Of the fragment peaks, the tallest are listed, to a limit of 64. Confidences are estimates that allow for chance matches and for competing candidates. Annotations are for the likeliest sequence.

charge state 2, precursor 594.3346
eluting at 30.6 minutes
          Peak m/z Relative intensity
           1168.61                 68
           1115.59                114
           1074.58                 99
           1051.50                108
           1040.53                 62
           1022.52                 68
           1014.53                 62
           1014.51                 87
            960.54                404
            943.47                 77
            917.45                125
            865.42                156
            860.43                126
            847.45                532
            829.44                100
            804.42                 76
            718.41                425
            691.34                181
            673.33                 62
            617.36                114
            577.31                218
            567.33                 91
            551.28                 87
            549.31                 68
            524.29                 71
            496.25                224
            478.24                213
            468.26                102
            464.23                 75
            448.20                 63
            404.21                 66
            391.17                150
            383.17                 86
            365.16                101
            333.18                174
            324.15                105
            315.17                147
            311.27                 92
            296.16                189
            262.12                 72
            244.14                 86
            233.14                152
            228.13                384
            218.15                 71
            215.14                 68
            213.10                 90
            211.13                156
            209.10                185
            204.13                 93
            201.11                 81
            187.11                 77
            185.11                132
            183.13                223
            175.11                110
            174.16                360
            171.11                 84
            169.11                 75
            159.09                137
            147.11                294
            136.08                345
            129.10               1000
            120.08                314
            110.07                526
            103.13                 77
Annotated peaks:
- y5, 617.36
- y6 +T, 718.41
- y7 +E, 847.45
- y8 +I, 960.54
- y9 +N, 1074.58
- b2 +LN, 228.13
- y7-H2O, 829.44
Best match: LNIETTVIER (0.99)
Mods: none | Intensity explained: 19% | Specificity: one end was not made by the enzyme

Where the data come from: The digest was prepared with trypsin.